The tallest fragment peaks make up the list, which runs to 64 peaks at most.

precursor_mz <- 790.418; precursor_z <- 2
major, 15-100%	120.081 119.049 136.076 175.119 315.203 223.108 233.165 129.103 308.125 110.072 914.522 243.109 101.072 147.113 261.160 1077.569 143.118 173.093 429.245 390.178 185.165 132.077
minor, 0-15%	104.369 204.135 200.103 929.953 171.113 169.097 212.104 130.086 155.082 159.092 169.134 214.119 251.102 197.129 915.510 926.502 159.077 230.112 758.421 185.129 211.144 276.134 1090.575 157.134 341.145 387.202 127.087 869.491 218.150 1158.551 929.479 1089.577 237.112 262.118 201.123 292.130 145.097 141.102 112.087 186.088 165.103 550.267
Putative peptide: LFNQYGVMVVNPAK [very strong, 99%]
PTMs: none
Formula: C73H114N18O19S
Intensity explained: 40%
Bonds covered: 8 of 13
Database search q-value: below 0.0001
Protein's organism: Bordetella bronchiseptica
Order not shown by the fragments: L1-F2, N3-Q4, G6-V7, M8-V10
Peaks accounted for: 101.07: Imm-Q, 120.08: Imm-F, 129.10: y1-18, 130.09: y1-17, 136.08: Imm-Y, 147.11: y1, 201.12: y2-17, 218.15: y2, 233.17: a2, 261.16: b2, 315.20: y3, 390.18: int(FNQ), 429.25: y4, 758.42: y7, 914.52: y9, 1077.57: y10

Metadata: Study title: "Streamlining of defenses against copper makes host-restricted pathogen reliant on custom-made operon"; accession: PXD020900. Species: Bordetella bronchiseptica. Recorded for this sample: material: cells; medium: Stainer-Scholte medium. Proteins were digested with trypsin. MS used: Q Exactive.